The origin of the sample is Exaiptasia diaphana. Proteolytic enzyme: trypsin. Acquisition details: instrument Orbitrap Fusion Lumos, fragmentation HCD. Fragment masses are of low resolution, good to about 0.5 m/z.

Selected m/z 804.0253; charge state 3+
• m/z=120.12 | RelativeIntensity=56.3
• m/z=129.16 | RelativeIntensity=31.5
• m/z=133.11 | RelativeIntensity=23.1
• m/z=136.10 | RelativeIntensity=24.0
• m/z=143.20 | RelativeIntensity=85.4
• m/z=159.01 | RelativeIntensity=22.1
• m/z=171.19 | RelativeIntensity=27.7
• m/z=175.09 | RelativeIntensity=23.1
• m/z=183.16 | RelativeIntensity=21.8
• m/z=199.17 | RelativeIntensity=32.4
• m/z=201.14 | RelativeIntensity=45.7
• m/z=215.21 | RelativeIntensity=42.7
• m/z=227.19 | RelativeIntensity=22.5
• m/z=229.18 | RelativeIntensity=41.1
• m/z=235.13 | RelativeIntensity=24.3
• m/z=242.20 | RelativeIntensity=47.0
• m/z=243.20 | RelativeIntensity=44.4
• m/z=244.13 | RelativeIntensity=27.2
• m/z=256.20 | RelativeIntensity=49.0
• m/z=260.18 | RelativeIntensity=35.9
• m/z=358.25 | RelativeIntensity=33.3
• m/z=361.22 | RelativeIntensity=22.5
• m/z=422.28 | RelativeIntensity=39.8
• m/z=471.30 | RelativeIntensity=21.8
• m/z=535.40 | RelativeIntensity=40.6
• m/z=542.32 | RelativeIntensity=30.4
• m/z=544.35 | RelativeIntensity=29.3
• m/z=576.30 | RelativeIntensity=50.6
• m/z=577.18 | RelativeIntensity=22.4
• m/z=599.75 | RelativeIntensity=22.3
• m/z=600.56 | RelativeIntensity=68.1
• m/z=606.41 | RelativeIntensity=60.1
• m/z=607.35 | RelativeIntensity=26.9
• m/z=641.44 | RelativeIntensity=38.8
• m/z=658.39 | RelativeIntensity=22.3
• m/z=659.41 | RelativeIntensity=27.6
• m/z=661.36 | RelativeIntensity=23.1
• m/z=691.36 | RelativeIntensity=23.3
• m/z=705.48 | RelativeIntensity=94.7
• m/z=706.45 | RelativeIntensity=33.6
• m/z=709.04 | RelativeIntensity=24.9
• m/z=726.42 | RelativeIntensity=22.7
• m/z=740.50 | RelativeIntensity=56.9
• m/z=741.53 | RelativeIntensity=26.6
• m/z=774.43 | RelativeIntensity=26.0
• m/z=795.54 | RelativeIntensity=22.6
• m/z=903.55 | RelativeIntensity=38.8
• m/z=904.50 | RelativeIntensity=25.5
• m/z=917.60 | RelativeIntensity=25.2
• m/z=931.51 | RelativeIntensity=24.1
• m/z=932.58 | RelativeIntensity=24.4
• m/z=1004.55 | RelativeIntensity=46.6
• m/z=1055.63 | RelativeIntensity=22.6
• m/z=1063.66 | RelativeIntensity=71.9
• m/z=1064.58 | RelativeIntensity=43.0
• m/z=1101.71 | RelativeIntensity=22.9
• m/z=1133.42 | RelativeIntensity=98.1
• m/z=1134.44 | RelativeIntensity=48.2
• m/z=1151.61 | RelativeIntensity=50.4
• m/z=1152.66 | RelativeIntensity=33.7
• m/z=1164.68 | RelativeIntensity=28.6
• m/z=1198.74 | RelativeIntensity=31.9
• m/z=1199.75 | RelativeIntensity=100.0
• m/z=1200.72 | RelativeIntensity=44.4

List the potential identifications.
1. LEDADDDEDDLC(cam)TVVVALM(ox)QK (confidence 99%)

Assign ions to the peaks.
422.28 (y3), 535.40 (y4), 606.41 (y5), 705.48 (y6), 903.55 (y8), 1004.55 (y9), 1164.68 (y10), 358.25 (b3), 544.35 (b5), 659.41 (b6), 774.43 (b7), 1133.42 (b10), 129.16 (y1-H2O), 215.21 (a2), 607.35 (y5 iso1), 706.45 (y6 iso1), 904.50 (y8 iso1), 1134.44 (b10 iso1)

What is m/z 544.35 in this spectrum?
m/z 544.35 is b5: the first 5 residues (LEDAD), charge 1+.

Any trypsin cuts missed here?
No missed cleavages.

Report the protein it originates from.
Uncharacterized protein (A0A913X0D8), residues 359 to 379 (not unique: other genes encoding it, 1).

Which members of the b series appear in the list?
b3, b5, b6, b7 and b10.